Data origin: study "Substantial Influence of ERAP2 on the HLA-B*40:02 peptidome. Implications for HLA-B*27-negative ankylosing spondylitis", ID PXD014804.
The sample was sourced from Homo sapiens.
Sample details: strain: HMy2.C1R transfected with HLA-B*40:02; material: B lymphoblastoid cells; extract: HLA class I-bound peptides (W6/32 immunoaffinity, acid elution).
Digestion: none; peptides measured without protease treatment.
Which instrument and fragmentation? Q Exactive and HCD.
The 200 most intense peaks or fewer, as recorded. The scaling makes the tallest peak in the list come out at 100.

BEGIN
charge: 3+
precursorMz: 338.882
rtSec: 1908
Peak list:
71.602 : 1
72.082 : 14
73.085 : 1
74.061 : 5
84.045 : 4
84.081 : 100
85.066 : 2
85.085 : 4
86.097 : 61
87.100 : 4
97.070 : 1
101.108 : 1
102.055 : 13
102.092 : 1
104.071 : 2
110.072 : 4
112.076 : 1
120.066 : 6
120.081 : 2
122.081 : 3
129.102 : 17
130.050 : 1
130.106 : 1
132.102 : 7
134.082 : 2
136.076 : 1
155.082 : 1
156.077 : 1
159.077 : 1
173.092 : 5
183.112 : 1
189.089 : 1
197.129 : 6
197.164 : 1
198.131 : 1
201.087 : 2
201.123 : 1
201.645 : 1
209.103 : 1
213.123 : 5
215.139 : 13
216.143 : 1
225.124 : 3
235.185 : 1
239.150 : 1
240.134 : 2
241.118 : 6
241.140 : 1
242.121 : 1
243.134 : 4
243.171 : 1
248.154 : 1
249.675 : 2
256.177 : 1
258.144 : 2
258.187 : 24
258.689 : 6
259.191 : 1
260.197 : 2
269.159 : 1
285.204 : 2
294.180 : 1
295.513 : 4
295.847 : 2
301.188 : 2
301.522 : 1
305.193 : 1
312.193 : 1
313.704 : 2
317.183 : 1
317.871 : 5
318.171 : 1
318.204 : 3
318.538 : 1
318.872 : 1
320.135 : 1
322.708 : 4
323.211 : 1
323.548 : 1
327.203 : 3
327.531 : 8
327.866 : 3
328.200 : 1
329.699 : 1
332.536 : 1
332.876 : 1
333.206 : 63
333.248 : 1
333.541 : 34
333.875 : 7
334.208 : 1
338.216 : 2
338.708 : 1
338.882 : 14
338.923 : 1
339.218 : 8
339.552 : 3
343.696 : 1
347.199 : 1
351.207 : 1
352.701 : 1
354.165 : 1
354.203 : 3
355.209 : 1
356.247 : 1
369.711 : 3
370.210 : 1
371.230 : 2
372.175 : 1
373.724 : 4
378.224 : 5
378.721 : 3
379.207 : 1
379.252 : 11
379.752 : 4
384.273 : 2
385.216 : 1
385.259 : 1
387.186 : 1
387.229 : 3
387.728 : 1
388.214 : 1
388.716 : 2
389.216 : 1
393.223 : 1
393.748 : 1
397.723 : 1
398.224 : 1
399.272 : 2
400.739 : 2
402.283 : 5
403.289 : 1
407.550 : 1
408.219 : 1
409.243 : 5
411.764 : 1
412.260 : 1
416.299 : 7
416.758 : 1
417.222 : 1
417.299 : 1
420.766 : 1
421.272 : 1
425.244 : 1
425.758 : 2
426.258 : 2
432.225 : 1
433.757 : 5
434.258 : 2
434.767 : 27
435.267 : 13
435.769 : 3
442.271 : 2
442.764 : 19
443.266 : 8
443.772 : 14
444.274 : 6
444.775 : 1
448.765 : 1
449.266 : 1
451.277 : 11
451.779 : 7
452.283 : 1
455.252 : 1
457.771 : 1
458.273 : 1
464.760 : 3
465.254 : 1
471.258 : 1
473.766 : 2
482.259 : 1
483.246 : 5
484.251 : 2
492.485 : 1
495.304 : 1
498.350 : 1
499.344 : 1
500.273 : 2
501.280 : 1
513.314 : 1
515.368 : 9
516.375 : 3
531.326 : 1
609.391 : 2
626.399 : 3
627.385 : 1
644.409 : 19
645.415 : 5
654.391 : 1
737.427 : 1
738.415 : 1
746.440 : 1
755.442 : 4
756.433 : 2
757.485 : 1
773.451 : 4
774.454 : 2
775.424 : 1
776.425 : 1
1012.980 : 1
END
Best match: KELEVRKL
Probability: 99%
Formula: C45H83N13O13 | Intensity explained: 69% | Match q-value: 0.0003 | Protein: NADH dehydrogenase [ubiquinone] 1 beta subcomplex subunit 5, mitochondrial (NDUFB5, O43674) | Location: 152-159 | Protein's organism: Homo sapiens | Precursor neutral mass: 1013.624 Da
Fragment matches: 72.08 is imm V, 73.09 is imm V+i, 84.05 is imm E-H2O, 84.08 is imm K-NH3, 85.09 is imm K-NH3+i, 86.10 is imm L/I, 87.10 is imm L/I+i, 101.11 is a1, 102.06 is imm E, 132.10 is y1, 215.14 is int EL-CO, 216.14 is int EL-CO+i, 225.12 is int EL-H2O, 240.13 is b2-H2O, 241.12 is b2-NH3, 241.14 is b2-H2O+i, 242.12 is b2-NH3+i, 243.13 is int EL, 243.17 is y2-NH3, 249.68 is y4-NH3²⁺, 256.18 is int VR, 258.14 is b2, 258.19 is y4²⁺, 258.69 is y4²⁺+i, 259.19 is y4²⁺+2i, 260.20 is y2, 285.20 is int RK, 313.70 is y5-H2O²⁺, 322.71 is y5²⁺, 323.21 is y5²⁺+i, 332.88 is p-H2O³⁺, 333.21 is p-NH3³⁺, 333.54 is p-NH3³⁺+i, 333.88 is p-NH3³⁺+2i, 334.21 is p-NH3³⁺+3i, 338.88 is p³⁺, 339.22 is p³⁺+i, 339.55 is p³⁺+2i, 354.17 is int ELE-H2O, 354.20 is b3-NH3, 355.21 is b3-NH3+i, 369.71 is b6-NH3²⁺, 370.21 is b6-NH3²⁺+i, 371.23 is b3, 372.18 is int ELE, 378.22 is b6²⁺, 379.25 is y6²⁺, 379.75 is y6²⁺+i, 384.27 is int VRK, 399.27 is y3-NH3, 416.30 is y3, 417.30 is y3+i, 433.76 is b7-NH3²⁺, 434.26 is b7-NH3²⁺+i, 434.77 is y7-H2O²⁺, 435.27 is y7-H2O²⁺+i, 435.77 is y7-H2O²⁺+2i, 442.27 is b7²⁺, 482.26 is b4-H2O, 483.25 is b4-NH3, 484.25 is b4-NH3+i, 500.27 is b4, 501.28 is b4+i, 513.31 is int EVRK, 515.37 is y4, 516.38 is y4+i, 626.40 is y5-H2O, 627.39 is y5-NH3, 644.41 is y5, 645.42 is y5+i, 737.43 is b6-H2O, 738.42 is b6-NH3, 755.44 is b6